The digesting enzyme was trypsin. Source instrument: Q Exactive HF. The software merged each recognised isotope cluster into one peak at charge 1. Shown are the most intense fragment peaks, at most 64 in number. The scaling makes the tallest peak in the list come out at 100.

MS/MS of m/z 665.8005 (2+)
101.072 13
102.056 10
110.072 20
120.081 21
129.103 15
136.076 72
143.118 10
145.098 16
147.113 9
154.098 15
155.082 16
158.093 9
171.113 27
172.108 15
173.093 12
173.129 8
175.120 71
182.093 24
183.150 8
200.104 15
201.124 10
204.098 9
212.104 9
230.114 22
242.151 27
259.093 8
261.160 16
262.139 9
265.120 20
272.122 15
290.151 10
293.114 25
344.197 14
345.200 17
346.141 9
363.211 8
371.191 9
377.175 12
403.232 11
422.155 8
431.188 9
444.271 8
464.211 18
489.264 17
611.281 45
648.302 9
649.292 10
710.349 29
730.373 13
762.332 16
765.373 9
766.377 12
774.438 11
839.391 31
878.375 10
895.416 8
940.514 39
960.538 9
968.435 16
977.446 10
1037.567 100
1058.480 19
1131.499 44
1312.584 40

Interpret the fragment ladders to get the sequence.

Neutral precursor mass: 1329.586 Da, from m/z 665.8005 at charge 2+.

y ladder as read from the C-terminus, with water plus a proton (19.018) as the base:
y1 175.120: +156.102 = R
y3 377.175: +202.055 = a gap that could be D + S
y4 464.211: +87.036 = S
y5 611.281: +147.070 = F
y6 710.349: +99.068 = V
y7 839.391: +129.042 = E
y8 968.435: +129.044 = E
y9 1131.499: +163.064 = Y
From the last y ion to the intact peptide (MH+): 199.09 = a gap that could be A + Q

The steps fix <gap 199.09>YEEVFS<gap 202.055>R, where a mass stands for residues that they leave open.

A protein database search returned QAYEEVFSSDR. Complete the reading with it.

QA accounts for the 199.09 gap (calc. 199.096).
SD accounts for the 202.055 gap (calc. 202.059).
Total: 1329.584 Da calculated, 1329.586 Da from the precursor.

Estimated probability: 0.99
Peak labels:
ion	m/z
imm Y	136.08
y1	175.12
y5	611.28
y9	1131.50
y7	839.39
y6	710.35
b2-H2O	182.09
imm F	120.08
y4	464.21
y8	968.44
b2	200.10
a2	172.11
a1	101.07
y3	377.18
imm E	102.06
b3-NH3	346.14
y1-NH3	158.09
internal YEE	422.16